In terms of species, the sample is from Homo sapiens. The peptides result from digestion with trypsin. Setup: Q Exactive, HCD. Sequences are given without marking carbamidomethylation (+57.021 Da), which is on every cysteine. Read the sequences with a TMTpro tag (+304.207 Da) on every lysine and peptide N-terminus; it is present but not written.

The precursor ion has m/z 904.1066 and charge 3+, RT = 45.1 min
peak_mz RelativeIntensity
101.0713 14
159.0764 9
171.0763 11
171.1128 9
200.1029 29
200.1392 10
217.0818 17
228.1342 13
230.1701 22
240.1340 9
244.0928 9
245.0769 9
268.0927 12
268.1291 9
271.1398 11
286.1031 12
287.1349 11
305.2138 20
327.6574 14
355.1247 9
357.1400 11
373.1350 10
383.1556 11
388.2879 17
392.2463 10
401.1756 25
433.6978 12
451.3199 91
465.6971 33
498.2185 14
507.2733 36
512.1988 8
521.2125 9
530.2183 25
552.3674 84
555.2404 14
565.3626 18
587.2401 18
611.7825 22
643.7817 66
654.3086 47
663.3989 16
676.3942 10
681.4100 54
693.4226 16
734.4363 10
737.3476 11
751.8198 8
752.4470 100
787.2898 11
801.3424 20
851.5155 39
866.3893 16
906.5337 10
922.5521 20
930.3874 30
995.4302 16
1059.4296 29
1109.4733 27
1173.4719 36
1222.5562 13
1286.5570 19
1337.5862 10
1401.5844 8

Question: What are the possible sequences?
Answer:
#1 SDM(+15.99)M(+15.99)EENIDTSAQAVAETK [high]

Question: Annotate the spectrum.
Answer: 101.07 -> Imm-Q; 159.08 -> internal SA; 171.11 -> internal AV; 200.10 -> internal AQ; 200.14 -> internal NI-CO; 217.08 -> internal DT; 228.13 -> internal NI; 244.09 -> internal EN; 271.14 -> internal AQA; 287.13 -> internal SAQ; 305.21 -> intact tag; 355.12 -> internal EEN-H2O; 373.14 -> internal EEN; 392.25 -> b1; 451.32 -> y1; 507.27 -> b2; 552.37 -> y2; 654.31 -> b3; 663.40 -> y3-H2O; 681.41 -> y3; 734.44 -> y4-H2O; 737.35 -> b4-CH4SO; 752.45 -> y4; 801.34 -> b4; 851.52 -> y5; 866.39 -> b5-CH4SO; 922.55 -> y6; 930.39 -> b5; 995.43 -> b6-CH4SO; 1059.43 -> b6; 1109.47 -> b7-CH4SO; 1173.47 -> b7; 1222.56 -> b8-CH4SO; 1286.56 -> b8; 1337.59 -> b9-CH4SO; 1401.58 -> b9

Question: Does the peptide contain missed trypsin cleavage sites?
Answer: None.

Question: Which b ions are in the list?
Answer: b1, b2, b3, b4, b5, b6, b7, b8 and b9.

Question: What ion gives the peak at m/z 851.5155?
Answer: m/z 851.5155 is assigned as y5, that is, the last 5 residues (VAETK), charge 1+.